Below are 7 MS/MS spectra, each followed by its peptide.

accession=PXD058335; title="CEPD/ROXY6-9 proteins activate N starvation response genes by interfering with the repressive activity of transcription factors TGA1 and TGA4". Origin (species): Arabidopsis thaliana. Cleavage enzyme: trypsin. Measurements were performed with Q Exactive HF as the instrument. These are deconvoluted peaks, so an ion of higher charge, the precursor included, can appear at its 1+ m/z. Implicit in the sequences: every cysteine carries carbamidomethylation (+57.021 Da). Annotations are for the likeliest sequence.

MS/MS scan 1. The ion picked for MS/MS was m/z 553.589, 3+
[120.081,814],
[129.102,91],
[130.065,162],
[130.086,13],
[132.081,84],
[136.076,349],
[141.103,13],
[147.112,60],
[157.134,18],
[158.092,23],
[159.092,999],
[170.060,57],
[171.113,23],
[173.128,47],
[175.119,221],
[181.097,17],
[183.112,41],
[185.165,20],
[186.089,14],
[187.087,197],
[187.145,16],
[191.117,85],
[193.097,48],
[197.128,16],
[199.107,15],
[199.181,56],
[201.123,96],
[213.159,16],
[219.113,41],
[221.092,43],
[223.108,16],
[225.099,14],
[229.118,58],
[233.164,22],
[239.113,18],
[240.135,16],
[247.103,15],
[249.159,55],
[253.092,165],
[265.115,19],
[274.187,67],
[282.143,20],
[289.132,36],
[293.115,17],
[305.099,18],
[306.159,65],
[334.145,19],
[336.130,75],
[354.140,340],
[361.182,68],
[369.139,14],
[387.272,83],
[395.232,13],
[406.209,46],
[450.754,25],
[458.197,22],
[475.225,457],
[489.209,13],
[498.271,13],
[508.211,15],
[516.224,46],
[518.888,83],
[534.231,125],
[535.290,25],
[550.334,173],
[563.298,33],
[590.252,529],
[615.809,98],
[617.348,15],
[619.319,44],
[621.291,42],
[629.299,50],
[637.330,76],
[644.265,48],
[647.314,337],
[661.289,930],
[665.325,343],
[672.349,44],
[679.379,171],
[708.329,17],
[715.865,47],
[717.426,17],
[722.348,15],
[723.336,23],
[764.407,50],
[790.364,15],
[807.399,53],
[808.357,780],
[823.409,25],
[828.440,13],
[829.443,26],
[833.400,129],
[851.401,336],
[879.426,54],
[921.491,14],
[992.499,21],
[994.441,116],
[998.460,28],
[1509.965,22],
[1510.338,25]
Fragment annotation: 175.12 is y1; 361.18 is y3; 181.10 is y3(2+); 475.23 is y4; 590.25 is y5; 661.29 is y6; 808.36 is y7; 994.44 is y8; 253.09 is b2; 354.14 is b3; 665.33 is b6; 851.40 is b7; 158.09 is y1-17; 458.20 is y4-17; 644.27 is y6-17; 489.21 is y8-17(2+); 336.13 is b3-18; 534.23 is b5-18; 647.31 is b6-18; 833.40 is b7-18; 225.10 is a2; 637.33 is a6; 823.41 is a7; 171.11 is TP-28 internal; 191.12 is FA-28 internal; 199.11 is TP internal; 219.11 is FA internal; 239.11 is HT internal; 498.27 is PTLW internal; 120.08 is F immonium; 159.09 is W immonium
Leading candidate: DHTPTLWFADNGER
Conf.: confident, 99%
Could also be: none found
PTMs: none
Elemental formula: C73H103N21O24
Calculated mass: 1657.7485 Da
Intensity explained: 68%
Backbone bonds with an ion: 9 of 13
Order taken from the database: D1-H2, P4-L6, G12-E13

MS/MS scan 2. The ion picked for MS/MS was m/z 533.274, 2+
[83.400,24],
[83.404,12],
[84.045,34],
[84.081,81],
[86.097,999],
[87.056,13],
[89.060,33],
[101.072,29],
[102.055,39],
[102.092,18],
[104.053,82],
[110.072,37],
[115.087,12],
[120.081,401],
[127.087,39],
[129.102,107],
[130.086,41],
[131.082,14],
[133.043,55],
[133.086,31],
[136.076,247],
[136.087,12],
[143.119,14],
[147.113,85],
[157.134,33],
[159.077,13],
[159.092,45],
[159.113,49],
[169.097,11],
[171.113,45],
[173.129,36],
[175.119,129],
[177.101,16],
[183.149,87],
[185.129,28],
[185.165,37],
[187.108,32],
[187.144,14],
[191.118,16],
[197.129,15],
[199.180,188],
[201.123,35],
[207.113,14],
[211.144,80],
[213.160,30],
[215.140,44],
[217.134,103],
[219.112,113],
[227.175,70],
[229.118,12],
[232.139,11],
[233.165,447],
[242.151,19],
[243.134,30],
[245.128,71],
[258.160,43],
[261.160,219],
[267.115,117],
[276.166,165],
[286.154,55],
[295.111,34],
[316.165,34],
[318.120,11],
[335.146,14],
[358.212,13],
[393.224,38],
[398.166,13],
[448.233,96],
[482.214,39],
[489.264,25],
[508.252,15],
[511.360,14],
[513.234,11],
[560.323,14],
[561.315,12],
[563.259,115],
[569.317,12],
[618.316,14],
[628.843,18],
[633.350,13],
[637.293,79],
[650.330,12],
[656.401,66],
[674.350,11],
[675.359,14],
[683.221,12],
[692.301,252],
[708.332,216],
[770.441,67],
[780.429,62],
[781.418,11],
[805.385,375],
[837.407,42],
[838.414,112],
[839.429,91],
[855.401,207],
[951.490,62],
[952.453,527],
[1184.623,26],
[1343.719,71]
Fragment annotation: 175.12 is y1; 335.15 is y2; 448.23 is y3; 563.26 is y4; 692.30 is y5; 805.39 is y6; 952.45 is y7; 261.16 is b2; 618.32 is b5; 318.12 is y2-17; 233.17 is a2; 201.12 is DI-28 internal; 215.14 is IE-28 internal; 229.12 is DI internal; 243.13 is IE internal; 84.05 is E-18 immonium; 86.10 is L/I immonium; 102.06 is E immonium; 120.08 is F immonium; 133.04 is C(cam) immonium
Leading candidate: LFIEDICR
Conf.: confident, 99%
Could also be: none found
PTMs: only the fixed ones
Elemental formula: C47H76N12O14S
Calculated mass: 1064.5325 Da
Intensity explained: 49%
Backbone bonds with an ion: 7 of 7
Order taken from the database: none

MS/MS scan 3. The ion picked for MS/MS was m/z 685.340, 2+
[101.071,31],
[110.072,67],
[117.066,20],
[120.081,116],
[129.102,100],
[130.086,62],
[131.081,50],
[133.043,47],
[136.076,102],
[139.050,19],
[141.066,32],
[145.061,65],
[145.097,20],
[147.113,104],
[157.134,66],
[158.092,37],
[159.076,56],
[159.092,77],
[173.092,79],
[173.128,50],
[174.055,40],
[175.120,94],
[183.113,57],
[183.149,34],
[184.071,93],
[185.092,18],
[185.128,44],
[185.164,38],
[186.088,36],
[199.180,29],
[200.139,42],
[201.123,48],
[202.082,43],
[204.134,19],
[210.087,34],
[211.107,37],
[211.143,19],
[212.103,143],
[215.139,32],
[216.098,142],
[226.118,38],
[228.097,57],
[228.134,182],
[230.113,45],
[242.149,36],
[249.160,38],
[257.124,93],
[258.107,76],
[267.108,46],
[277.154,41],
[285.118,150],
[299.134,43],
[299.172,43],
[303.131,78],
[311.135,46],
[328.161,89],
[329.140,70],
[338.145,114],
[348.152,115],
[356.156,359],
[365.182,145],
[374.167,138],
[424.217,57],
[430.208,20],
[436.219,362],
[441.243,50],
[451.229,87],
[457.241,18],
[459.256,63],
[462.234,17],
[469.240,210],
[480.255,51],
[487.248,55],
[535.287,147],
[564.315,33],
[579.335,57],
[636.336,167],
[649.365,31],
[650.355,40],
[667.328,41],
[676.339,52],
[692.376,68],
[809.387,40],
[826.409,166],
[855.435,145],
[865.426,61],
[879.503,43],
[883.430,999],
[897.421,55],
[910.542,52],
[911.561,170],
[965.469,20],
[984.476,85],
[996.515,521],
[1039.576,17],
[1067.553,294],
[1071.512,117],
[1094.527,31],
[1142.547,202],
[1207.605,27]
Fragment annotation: 175.12 is y1; 564.32 is y4; 692.38 is y5; 855.44 is y6; 984.48 is y7; 1071.51 is y8; 1142.55 is y9; 228.13 is b2; 299.17 is b3; 158.09 is y1-17; 211.11 is b2-17; 200.14 is a2; 676.34 is parent-18(2+); 101.07 is Q immonium; 120.08 is F immonium; 136.08 is Y immonium
Leading candidate: LNASEYQEFLR
Conf.: confident, 99%
Could also be: none found
PTMs: none
Elemental formula: C61H92N16O20
Calculated mass: 1368.6674 Da
Intensity explained: 15%
Backbone bonds with an ion: 7 of 10
Order taken from the database: L1-N2, E8-L10

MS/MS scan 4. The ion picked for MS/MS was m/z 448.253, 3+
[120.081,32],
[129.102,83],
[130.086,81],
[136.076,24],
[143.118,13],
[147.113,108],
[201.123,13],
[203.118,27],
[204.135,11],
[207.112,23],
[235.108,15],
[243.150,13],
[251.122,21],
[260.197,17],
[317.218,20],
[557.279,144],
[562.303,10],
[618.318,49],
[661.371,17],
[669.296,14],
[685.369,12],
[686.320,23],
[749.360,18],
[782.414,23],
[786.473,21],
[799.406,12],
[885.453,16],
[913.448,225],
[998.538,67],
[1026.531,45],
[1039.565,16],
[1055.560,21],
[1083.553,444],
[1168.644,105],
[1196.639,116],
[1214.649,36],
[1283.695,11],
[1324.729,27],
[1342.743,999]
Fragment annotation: 147.11 is y1; 260.20 is y2; 317.22 is y3; 786.47 is y7; 557.28 is b4; 686.32 is b5; 799.41 is b6; 913.45 is b7; 1026.53 is b8; 1083.55 is b9; 1196.64 is b10; 129.10 is y1-18; 130.09 is y1-17; 669.30 is b5-17; 885.45 is a7; 998.54 is a8; 1055.56 is a9; 1168.64 is a10; 1342.74 is parent
Leading candidate: RREDELNIGLK
Conf.: confident, 99%
Could also be: none found
PTMs: none
Elemental formula: C56H99N19O19
Calculated mass: 1341.7365 Da
Intensity explained: 86%
Backbone bonds with an ion: 7 of 10
Organism: Arabidopsis thaliana
Order taken from the database: R1-D4

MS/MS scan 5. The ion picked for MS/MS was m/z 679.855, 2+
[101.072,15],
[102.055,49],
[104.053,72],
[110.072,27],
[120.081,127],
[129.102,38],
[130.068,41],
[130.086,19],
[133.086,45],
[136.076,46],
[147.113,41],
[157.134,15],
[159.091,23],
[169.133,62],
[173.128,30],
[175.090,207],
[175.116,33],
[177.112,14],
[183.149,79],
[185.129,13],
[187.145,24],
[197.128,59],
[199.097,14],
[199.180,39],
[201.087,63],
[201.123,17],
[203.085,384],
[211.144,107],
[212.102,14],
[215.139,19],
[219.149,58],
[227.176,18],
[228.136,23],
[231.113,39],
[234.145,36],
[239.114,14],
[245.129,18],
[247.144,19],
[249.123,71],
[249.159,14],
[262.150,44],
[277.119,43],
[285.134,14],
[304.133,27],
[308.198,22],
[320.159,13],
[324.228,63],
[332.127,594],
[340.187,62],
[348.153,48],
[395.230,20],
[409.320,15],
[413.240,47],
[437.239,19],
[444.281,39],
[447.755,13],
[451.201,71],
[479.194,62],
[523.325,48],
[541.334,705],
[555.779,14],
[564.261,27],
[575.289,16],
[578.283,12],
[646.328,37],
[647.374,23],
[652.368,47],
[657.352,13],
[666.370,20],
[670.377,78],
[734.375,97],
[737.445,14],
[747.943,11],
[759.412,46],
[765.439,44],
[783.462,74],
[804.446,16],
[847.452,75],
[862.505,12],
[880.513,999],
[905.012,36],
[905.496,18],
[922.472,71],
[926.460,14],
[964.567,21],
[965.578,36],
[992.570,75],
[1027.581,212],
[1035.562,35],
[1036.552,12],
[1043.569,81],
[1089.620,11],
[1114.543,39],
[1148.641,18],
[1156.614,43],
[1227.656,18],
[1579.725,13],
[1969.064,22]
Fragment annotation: 147.11 is y1; 234.15 is y2; 444.28 is y4; 541.33 is y5; 670.38 is y6; 783.46 is y7; 880.51 is y8; 1027.58 is y9; 1156.61 is y10; 1227.66 is y11; 203.09 is b2; 332.13 is b3; 479.19 is b4; 129.10 is y1-18; 130.09 is y1-17; 523.33 is y5-18; 652.37 is y6-18; 862.51 is y8-18; 175.09 is a2; 304.13 is a3; 451.20 is a4; 173.13 is LS-28 internal; 183.15 is PL-28 internal; 201.09 is AE internal; 201.12 is LS internal; 211.14 is PL internal; 245.13 is FP internal; 249.12 is EF-28 internal; 277.12 is EF internal; 308.20 is PPL internal; 340.19 is PLE internal; 348.15 is AEF internal; 395.23 is PPLS internal; 437.24 is PLEP internal; 647.37 is PLEPPL internal; 102.06 is E immonium; 104.05 is M immonium; 120.08 is F immonium
Leading candidate: MAEFPLEPPLSK
Conf.: confident, 99%
Could also be: none found
PTMs: none
Elemental formula: C63H99N13O18S
Calculated mass: 1357.6952 Da
Intensity explained: 71%
Backbone bonds with an ion: 10 of 11
Order taken from the database: P9-L10

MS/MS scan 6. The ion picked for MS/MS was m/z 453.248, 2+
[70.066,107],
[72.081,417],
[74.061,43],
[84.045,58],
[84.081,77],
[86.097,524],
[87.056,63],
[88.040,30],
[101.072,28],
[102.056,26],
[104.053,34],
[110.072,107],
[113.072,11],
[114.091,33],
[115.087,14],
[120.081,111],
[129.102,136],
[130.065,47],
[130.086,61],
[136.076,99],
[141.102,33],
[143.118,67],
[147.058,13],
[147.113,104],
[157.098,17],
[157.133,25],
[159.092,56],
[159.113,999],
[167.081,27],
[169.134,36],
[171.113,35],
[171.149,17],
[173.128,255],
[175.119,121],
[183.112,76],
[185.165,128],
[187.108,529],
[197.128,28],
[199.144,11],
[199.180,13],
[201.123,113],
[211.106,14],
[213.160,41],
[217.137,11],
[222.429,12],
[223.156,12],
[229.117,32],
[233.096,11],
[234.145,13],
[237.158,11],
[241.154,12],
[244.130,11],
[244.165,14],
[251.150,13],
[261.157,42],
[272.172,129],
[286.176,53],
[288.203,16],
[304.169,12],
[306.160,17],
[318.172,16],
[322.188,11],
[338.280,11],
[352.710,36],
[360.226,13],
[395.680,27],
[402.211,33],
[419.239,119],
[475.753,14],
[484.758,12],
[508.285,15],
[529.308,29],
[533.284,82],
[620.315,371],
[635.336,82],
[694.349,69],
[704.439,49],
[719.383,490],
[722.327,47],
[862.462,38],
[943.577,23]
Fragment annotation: 175.12 is y1; 322.19 is y2; 419.24 is y3; 533.28 is y4; 620.32 is y5; 719.38 is y6; 187.11 is b2; 286.18 is b3; 402.21 is y3-17; 159.11 is a2; 171.15 is VV-28 internal; 199.14 is VV internal; 70.07 is P immonium; 72.08 is V immonium; 87.06 is N immonium; 120.08 is F immonium
Leading candidate: SVVSNPFR
Conf.: fairly confident, 90%
Could also be: none found
PTMs: none
Elemental formula: C40H64N12O12
Calculated mass: 904.4767 Da
Intensity explained: 52%
Backbone bonds with an ion: 6 of 7
Order taken from the database: S1-V2

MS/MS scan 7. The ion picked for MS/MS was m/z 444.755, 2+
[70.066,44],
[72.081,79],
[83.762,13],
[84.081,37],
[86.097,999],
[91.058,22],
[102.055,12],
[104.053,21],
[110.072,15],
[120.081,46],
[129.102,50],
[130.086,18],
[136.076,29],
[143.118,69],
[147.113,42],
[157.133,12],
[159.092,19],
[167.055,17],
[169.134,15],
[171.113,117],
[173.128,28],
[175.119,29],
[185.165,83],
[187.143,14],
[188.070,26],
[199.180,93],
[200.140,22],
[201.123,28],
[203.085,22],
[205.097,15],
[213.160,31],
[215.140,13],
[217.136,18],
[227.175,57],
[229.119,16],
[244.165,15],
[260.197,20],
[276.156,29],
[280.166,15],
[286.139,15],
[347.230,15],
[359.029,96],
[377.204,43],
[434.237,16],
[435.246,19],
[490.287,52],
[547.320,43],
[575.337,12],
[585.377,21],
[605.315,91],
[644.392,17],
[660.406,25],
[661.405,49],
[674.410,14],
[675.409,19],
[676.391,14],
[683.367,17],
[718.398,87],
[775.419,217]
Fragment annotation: 147.11 is y1; 276.16 is y2; 377.20 is y3; 490.29 is y4; 605.32 is y5; 718.40 is y6; 775.42 is y7; 171.11 is b2; 129.10 is y1-18; 130.09 is y1-17; 143.12 is a2; 187.14 is LT-28 internal; 201.12 is LD-28 internal; 215.14 is LT internal; 229.12 is LD internal; 286.14 is GLD internal; 84.08 is K-17 immonium; 86.10 is L/I immonium; 102.06 is E immonium
Leading candidate: LGLDLTEK
Conf.: confident, 98%
Could also be: none found
PTMs: none
Elemental formula: C39H69N9O14
Calculated mass: 887.4964 Da
Intensity explained: 62%
Backbone bonds with an ion: 7 of 7
Order taken from the database: none